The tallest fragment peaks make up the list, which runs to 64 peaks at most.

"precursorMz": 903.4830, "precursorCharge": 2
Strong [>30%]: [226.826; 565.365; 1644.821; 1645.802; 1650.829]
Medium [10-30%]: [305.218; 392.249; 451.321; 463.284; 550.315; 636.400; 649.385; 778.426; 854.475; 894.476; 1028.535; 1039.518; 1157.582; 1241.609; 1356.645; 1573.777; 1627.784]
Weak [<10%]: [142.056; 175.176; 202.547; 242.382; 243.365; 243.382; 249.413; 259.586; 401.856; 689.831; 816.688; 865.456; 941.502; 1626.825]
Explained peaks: 565.365: y(2) | 778.426: b(5) | 451.321: y(1) | 636.400: y(3) | 894.476: precursor-18^2+ | 649.385: b(4) | 1157.582: y(8) | 854.475: y(5) | 550.315: b(3) | 1028.535: y(7) | 392.249: b(1) | 463.284: b(2) | 1241.609: b(10) | 1039.518: b(8) | 865.456: b(6) | 941.502: y(6)
Top candidate: [TMTpro]-SASVESSSMANK[TMTpro]
P(correct): 99%
Modified residues: a TMTpro tag on the N-terminus and a TMTpro tag on K12 | Elemental formula: C62[13C]14H130N16[15N]4O27S | Monoisotopic mass: 1804.9486 Da | Error: +1.6 ppm | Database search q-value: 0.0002 | Protein: Hypothetical abductin-like protein (Bd2372, Q6MKL6)

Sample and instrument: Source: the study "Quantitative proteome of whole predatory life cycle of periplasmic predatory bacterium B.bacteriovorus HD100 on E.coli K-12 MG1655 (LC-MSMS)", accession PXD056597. The sample under study is from Bdellovibrio bacteriovorus HD100. The study measures the proteome of the predatory bacterium Bdellovibrio bacteriovorus HD100 across its whole predatory life cycle on Escherichia coli K-12 MG1655 prey, sampling from 15 min to 7 h after mixing, plus attack-phase predator and prey-only controls. Each biological replicate (five in total) was TMTpro 18-plex labelled with a pooled reference, then fractionated at high pH before LC-MS/MS. Sample details: strain: HD100 and K-12 MG1655; material: cell pellet; genotype: wild type; medium: Ca/HEPES buffer. Proteolysis: trypsin. Instrument = Orbitrap Fusion Lumos.